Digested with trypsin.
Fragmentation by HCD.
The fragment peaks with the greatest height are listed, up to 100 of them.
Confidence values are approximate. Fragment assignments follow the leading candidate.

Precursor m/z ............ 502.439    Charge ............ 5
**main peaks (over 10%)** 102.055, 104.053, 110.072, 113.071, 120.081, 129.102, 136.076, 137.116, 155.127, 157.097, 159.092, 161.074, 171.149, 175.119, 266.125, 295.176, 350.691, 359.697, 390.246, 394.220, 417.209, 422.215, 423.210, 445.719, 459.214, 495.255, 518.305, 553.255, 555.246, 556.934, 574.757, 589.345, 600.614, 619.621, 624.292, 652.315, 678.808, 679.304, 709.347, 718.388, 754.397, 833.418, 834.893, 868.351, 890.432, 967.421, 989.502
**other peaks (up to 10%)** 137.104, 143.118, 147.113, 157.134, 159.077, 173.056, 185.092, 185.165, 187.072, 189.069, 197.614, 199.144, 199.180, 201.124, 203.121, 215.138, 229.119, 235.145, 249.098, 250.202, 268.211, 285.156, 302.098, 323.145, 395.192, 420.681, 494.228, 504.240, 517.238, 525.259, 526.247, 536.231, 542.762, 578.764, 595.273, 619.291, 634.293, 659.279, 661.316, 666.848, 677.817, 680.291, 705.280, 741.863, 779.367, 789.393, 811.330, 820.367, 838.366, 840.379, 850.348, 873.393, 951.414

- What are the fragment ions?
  {"y1": 175.119, "y3": 390.246, "y4": 518.305, "y5": 589.345, "y5++": 295.176, "y6": 718.388, "y6++": 359.697, "y7": 833.418, "y7++": 417.209, "y8": 890.432, "y8++": 445.719, "y9": 989.502, "y9++": 495.255, "y12++": 677.817, "y13++": 741.863, "y15++": 834.893, "y15+++": 556.934, "y16+++": 600.614, "y17+++": 619.621, "b2": 266.125, "b3": 323.145, "b4": 422.215, "b5": 553.255, "b7": 709.347, "b8": 840.379, "b13++": 678.808, "y6-H2O++": 350.691, "b2-NH3": 249.098, "b5-NH3": 536.231, "b18-H2O++": 951.414, "a4": 394.220, "a5": 525.259, "internal GV-CO": 129.102, "internal GV": 157.097, "internal GQ(+0.98)-CO": 159.077, "internal GM-CO": 161.074, "internal GD": 173.056, "internal GQ(+0.98)": 187.072, "internal GM": 189.069, "internal QGV": 285.156, "internal GDE": 302.098, "internal KDSY": 494.228, "immonium E": 102.055, "immonium M": 104.053, "immonium H": 110.072, "immonium Y": 136.076, "b13++ M+1": 679.304}

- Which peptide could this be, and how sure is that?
  #1 HQGVMVGMGQ(+0.98)KDSYVGDEAQSKR: 0.99

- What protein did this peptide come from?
  Actin, cytoplasmic 2 (ACTG1, P63261), residues 40 to 62 (other genes whose proteins hold it: 5).